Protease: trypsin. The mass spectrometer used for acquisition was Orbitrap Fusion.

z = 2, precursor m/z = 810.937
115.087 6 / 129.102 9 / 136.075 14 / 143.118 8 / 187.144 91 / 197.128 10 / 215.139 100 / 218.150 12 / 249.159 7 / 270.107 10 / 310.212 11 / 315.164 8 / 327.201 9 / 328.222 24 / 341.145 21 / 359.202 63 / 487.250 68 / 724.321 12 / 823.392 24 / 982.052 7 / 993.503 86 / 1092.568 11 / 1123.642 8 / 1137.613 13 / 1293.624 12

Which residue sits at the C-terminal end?
R = arginine.

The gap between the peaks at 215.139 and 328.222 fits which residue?
A difference of 113.083 is observed; it matches leucine or isoleucine (L/I), residue mass 113.084.

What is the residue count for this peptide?
Number of residues: 15.

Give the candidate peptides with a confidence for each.
1. LTLSNVGLVYSDPSR 99%

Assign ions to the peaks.
m/z 215.139: b2
m/z 187.144: a2
m/z 993.503: y9
m/z 359.202: y3
m/z 328.222: b3
m/z 823.392: y7
m/z 136.075: immonium Y
m/z 724.321: y6
m/z 1092.568: y10
m/z 310.212: b3-18
m/z 197.128: b2-18
m/z 315.164: LSN internal

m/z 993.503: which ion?
Assignment for m/z 993.503: y9, i.e. the last 9 residues (GLVYSDPSR), charge 1+.

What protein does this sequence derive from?
Alpha-2-macroglobulin domain-containing protein (CHLRE_16g677205v5, A0A2K3CVV5), residues 1777 to 1791; number of other genes with the same peptide: 1.

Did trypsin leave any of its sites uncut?
There are none.

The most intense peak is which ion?
The annotation at m/z 215.139 is b2, which stands for the first 2 residues (LT), charge 1+.